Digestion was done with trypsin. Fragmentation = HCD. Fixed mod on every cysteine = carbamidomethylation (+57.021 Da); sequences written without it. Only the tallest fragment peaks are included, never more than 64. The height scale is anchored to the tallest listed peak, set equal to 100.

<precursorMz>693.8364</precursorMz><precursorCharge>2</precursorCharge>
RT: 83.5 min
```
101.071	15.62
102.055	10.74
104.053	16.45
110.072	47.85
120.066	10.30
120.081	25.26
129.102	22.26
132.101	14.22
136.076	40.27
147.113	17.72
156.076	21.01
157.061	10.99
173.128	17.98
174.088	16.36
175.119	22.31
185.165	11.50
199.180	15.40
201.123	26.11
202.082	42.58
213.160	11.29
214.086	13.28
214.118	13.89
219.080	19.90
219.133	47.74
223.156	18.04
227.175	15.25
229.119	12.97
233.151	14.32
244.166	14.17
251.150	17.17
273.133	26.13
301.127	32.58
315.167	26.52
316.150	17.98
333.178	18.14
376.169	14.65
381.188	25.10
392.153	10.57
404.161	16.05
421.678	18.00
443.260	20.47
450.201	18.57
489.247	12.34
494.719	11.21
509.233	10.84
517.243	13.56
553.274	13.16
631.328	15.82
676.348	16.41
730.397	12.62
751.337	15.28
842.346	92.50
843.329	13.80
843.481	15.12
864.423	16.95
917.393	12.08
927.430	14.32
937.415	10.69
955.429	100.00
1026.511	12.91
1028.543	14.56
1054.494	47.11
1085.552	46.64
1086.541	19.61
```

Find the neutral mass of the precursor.
1385.658 Da, which is the difference m/z − 1.00728 multiplied by 2.

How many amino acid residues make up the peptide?
A total of 12 residues.

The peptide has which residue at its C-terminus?
Leucine or isoleucine [L/I].

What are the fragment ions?
- 132.101: y1
- 219.133: y2
- 333.178: y3
- 251.150: b2
- 553.274: b5
- 842.346: b7
- 421.678: b7 2+
- 955.429: b8
- 1054.494: b9
- 201.123: y2-H2O
- 315.167: y3-H2O
- 316.150: y3-NH3
- 937.415: b8-H2O
- 223.156: a2
- 927.430: a8
- 102.055: E immonium
- 110.072: H immonium

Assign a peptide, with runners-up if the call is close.
#1 HLNTSCELVNSL	99%